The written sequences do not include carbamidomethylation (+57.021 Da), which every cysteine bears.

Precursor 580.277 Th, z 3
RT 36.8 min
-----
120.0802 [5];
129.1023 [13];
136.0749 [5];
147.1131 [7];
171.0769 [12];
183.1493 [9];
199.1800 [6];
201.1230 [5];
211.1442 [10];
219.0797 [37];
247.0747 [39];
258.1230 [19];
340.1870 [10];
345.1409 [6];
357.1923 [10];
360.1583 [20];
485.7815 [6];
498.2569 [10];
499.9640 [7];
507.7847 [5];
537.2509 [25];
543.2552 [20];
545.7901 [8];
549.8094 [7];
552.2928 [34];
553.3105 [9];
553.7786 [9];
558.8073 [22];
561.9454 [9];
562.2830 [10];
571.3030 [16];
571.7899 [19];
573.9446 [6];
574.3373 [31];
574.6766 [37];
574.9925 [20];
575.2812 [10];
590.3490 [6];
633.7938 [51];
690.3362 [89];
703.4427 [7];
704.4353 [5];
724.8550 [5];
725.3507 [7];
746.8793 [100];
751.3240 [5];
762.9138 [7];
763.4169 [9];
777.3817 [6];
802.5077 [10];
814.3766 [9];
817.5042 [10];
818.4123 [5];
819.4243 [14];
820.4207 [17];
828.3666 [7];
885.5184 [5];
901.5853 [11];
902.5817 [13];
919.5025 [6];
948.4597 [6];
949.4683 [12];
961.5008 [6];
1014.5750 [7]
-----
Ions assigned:
- y1-H2O, 129.10
- y1, 147.11
- a2, 219.08
- b2, 247.07
- b3, 360.16
- y12^3, 498.26
- y9^2, 553.78
- y10^2, 633.79
- y11^2, 690.34
- y12^2, 746.88
Matches:
- DMLLCTNMENLKEK (high)
Backbone bonds with an ion: 5 of 13
Order taken from the database: D1-M2, T6-E13

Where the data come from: Fragmentation was done with HCD. The peptides are synthetic standards.